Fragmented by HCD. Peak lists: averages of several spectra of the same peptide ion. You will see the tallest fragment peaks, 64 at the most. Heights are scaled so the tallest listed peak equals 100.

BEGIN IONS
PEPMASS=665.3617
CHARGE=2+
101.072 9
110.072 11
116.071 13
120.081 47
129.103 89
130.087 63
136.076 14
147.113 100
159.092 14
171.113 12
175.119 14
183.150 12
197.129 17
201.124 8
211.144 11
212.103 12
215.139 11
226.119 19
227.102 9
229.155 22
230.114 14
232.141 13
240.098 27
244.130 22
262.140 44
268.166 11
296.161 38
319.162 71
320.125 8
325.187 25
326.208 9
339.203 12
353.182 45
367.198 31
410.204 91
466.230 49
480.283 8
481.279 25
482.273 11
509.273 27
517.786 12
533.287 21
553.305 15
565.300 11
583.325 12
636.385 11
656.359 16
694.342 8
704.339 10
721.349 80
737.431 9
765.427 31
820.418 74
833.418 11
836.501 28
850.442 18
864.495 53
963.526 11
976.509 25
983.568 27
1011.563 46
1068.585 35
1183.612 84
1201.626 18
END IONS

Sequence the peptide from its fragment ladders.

Precursor (2+) at m/z 665.3617: neutral mass 1328.709 Da.

The y ions, taken from the C-terminus, build up from water plus a proton (19.018):
y1 147.113: +128.095 = K
y2 262.140: +115.027 = D
y3 319.162: +57.022 = G
y4 466.230: +147.068 = F
y5 565.300: +99.070 = V
y6 694.342: +129.042 = E
y7 850.442: +156.100 = R
y8 963.526: +113.084 = L/I
Delta mass, final y ion to intact peptide (MH+): 366.19 = an open gap

b series (read from the N-terminus; start 1.007, a proton):
b ion 296.161: +295.154 = an open gap
b ion 367.198: +71.037 = A
b ion 480.283: +113.085 = L/I
b ion 636.385: +156.102 = R
b ion 765.427: +129.042 = E
b ion 864.495: +99.068 = V
b ion 1011.563: +147.068 = F
b ion 1068.585: +57.022 = G
b ion 1183.612: +115.027 = D
From the end of the b ladder to the whole peptide (MH+, less water): 128.09 = K

Sequence with mass gaps: <gap 295.154>ALREVFGDK. Each L may be isoleucine.

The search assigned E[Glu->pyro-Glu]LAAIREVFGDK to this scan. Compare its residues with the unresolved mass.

- E[Glu->pyro-Glu]LA: calculated 295.153, observed 295.154
Peptide mass: 1328.709 Da (calculated).

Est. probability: 0.99
Peak identities: {"147.11": "y1", "129.10": "y1-H2O", "1183.61": "b11", "319.16": "y3", "130.09": "y1-NH3", "864.50": "b8", "466.23": "y4", "120.08": "immonium F", "1011.56": "b9", "262.14": "y2", "296.16": "b3", "1068.59": "b10", "367.20": "b4", "765.43": "b7", "836.50": "a8", "983.57": "a9", "509.27": "y9-NH3 2+", "244.13": "y2-H2O", "850.44": "y7", "197.13": "a2", "656.36": "prec-H2O 2+", "553.31": "y10 2+", "339.20": "a4", "517.79": "y9 2+", "833.42": "y7-NH3", "963.53": "y8", "636.39": "b6", "565.30": "y5", "482.27": "y8 2+", "268.17": "a3", "737.43": "a7", "320.13": "internal FGD", "694.34": "y6", "480.28": "b5"}